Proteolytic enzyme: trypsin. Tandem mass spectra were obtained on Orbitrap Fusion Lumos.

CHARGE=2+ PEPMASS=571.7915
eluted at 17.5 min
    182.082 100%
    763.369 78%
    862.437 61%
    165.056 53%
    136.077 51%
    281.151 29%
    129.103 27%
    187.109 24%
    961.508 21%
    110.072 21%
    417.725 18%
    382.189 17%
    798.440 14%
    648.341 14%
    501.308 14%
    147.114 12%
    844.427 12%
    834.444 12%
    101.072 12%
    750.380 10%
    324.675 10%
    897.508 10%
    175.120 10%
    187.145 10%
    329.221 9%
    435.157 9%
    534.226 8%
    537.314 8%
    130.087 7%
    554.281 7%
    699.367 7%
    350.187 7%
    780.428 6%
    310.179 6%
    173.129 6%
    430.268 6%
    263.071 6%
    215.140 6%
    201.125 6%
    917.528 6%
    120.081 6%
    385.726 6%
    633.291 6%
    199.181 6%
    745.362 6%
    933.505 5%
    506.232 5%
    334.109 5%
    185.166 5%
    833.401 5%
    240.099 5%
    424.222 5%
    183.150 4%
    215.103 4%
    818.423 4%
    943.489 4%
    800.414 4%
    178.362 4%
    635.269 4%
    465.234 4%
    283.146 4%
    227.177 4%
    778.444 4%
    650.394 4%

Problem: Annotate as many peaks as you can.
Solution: 182.082 -> y1 +Y | 281.151 -> y2 +V | 329.221 -> b3 +KTV | 430.268 -> b4 +T | 501.308 -> b5 +A | 648.341 -> b6 +M(+15.99) | 324.675 -> b6++ | 763.369 -> b7 +D | 382.189 -> b7++ | 862.437 -> b8 +V | 961.508 -> b9 +V | 699.367 -> b7-CH4SO | 745.362 -> b7-H2O | 798.440 -> b8-CH4SO | 844.427 -> b8-H2O | 897.508 -> b9-CH4SO | 943.489 -> b9-H2O | 834.444 -> a8 | 173.129 -> int TV-CO | 187.109 -> int DV-CO | 201.125 -> int TV | 215.103 -> int DV | 263.071 -> int M(+15.99)D | 334.109 -> int AM(+15.99)D | 435.157 -> int TAM(+15.99)D | 136.077 -> imm Y

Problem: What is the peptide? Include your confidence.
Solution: KTVTAM(+15.99)DVVY (confidence 0.99)